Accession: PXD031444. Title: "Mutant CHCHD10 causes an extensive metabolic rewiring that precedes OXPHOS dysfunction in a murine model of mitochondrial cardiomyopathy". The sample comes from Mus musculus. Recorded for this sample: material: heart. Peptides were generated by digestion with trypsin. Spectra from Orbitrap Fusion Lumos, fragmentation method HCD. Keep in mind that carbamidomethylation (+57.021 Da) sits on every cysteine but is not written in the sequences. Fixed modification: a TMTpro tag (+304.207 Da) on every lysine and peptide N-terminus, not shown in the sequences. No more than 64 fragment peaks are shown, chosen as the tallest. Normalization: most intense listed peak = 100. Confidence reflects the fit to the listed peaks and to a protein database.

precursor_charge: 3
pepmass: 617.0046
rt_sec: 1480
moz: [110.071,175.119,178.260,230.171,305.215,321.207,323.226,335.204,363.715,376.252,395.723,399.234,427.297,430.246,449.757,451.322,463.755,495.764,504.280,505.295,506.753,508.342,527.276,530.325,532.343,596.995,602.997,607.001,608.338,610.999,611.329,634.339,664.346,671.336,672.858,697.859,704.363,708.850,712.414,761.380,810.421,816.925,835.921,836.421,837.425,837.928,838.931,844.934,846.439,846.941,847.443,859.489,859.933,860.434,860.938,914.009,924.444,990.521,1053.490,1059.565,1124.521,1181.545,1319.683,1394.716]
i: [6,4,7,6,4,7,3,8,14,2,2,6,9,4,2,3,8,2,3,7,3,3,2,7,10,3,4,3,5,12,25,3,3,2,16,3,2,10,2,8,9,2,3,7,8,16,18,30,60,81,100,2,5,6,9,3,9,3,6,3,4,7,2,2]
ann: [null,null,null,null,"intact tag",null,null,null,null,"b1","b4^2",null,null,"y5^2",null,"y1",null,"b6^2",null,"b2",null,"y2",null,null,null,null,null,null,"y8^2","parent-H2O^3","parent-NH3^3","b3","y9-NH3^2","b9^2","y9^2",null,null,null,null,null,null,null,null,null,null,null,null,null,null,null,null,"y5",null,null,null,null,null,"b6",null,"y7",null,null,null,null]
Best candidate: AEERAELSEGK and a sodium ion in place of a proton (+21.982 Da), position not fixed by the fragments, favoured
Precursor neutral mass: 1847.992 Da